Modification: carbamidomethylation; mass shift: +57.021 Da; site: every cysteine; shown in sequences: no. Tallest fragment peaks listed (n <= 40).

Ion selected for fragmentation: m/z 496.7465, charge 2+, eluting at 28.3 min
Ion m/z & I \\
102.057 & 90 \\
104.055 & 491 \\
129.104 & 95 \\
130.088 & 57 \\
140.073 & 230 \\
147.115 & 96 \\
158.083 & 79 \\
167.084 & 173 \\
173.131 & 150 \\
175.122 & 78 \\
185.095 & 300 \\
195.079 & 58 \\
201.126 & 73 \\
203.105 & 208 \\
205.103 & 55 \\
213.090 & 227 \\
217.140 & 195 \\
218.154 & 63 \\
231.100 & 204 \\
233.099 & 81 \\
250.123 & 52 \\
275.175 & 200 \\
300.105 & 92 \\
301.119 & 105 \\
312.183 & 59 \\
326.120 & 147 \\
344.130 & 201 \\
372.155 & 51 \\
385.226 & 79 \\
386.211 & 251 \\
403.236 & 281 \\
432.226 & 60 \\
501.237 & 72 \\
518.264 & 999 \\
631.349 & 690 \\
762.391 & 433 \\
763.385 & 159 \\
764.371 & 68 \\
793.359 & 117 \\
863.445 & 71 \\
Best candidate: ETMIDQGAK
Reliability: firm
PTMs: none; Precursor mass error: +14.1 ppm; Matched intensity: 73%; Organism: Carnobacterium divergens; Neutral mass: 991.478 Da; Residues the ladder does not order: none
What each peak is:
m/z 147.115: y1
m/z 218.154: y2
m/z 275.175: y3
m/z 403.236: y4
m/z 518.264: y5
m/z 631.349: y6
m/z 762.391: y7
m/z 863.445: y8
m/z 432.226: y8++
m/z 231.100: b2
m/z 129.104: y1-H2O
m/z 130.088: y1-NH3
m/z 201.126: y2-NH3
m/z 385.226: y4-H2O
m/z 386.211: y4-NH3
m/z 501.237: y5-NH3
m/z 213.090: b2-H2O
m/z 344.130: b3-H2O
m/z 102.057: a1
m/z 203.105: a2
m/z 205.103: internal-TM-CO
m/z 233.099: internal-TM
m/z 301.119: internal-DQG
m/z 372.155: internal-DQGA
m/z 104.055: immonium M

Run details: Recorded for this sample: material: bacterial cells; medium: meat simulation medium; time: exponential growth phase. The protein sample was treated with trypsin for digestion. The instrument was Q Exactive HF-X, and the fragmentation method was HCD.